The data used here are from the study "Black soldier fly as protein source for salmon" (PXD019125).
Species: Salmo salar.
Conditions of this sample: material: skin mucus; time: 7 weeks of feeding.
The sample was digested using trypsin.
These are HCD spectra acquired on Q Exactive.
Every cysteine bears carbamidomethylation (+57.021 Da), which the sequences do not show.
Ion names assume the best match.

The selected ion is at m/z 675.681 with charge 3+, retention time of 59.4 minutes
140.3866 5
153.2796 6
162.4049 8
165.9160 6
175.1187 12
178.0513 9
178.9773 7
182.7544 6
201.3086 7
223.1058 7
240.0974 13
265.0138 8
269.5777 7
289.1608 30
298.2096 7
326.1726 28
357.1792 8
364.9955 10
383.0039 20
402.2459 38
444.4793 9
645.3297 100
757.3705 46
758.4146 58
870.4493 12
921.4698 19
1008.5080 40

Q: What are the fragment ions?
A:
ion	m/z
y1	175.1187
y3	289.1608
y4	402.2459
y6	645.3297
y7	758.4146
y8	921.4698
y9	1008.5080
b7	757.3705
b8	870.4493
internal PLD	326.1726

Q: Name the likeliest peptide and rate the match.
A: SKDTPLDIFSYLNEIGGR - 0.99

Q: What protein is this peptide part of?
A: Argininosuccinate synthase (ASSY, B5XAP9), residues 242 to 259.

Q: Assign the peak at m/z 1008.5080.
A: m/z 1008.5080 is y9: the last 9 residues (SYLNEIGGR), charge 1+.